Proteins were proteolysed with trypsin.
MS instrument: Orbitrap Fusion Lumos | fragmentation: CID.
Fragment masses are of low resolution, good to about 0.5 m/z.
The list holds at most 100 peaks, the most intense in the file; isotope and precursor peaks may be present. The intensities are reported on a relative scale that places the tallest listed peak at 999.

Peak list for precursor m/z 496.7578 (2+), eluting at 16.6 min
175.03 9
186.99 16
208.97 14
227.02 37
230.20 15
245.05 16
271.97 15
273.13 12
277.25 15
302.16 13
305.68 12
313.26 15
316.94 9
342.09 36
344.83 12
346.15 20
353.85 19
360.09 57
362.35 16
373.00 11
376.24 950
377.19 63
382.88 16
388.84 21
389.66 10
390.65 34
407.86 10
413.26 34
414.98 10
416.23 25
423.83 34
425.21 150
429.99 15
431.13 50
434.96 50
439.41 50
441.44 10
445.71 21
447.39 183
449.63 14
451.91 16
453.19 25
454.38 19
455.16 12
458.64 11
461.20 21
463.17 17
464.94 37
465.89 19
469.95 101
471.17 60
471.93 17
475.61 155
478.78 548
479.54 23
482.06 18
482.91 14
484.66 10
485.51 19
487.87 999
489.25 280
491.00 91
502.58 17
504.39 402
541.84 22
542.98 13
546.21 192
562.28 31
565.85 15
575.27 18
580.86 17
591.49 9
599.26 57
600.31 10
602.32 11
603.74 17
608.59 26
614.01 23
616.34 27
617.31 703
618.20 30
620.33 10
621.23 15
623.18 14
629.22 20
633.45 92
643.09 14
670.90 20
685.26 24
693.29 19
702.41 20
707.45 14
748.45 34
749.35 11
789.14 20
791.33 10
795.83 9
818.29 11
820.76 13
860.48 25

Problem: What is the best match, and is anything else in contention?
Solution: (ac)-TTDEGAK(tmt)
Conf.: very strong

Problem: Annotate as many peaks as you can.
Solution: 376.24 = y1, 447.39 = y2, 504.39 = y3, 633.45 = y4, 748.45 = y5, 425.21 = y6 2+, 360.09 = b3, 489.25 = b4, 546.21 = b5, 617.31 = b6, 616.34 = y4-NH3, 342.09 = b3-H2O, 599.26 = b6-H2O, 461.20 = a4, 487.87 = parent-H2O 2+, 377.19 = y1 13C, 600.31 = b6-H2O 13C, 618.20 = b6 13C, 749.35 = y5 13C

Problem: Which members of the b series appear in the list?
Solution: b3, b4, b5 and b6.